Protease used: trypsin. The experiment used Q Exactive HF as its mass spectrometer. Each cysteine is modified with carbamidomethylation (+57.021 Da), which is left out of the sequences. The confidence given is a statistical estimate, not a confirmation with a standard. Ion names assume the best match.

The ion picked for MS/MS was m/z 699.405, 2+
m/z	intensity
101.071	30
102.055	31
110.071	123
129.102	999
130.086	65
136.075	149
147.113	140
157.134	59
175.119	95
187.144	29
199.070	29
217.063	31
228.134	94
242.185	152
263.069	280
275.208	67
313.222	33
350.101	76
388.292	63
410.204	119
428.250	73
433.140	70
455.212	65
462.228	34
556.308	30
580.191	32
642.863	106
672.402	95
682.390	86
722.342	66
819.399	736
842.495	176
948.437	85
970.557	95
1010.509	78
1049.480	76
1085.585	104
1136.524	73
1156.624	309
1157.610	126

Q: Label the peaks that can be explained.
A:
129.102  y1-H2O
1156.624  y11
842.495  y7
242.185  b2
147.113  y1
642.863  y12++
1085.585  y10
970.557  y9
1010.509  b10
428.250  b4
275.208  y2
130.086  y1-NH3
455.212  int. PELD
388.292  y3
313.222  b3
102.055  Imm-E
556.308  b6

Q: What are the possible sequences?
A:
* LKADGAPELDIKK, 0.99
Further peaks fit a co-eluting peptide: M(ox)DSTEPPYSEAR (2+), giving y1 175.119, b2 263.069, b3 350.101, y4 462.228, b5 580.191, y6 722.342, y7 819.399, y8 948.437, y10 1136.524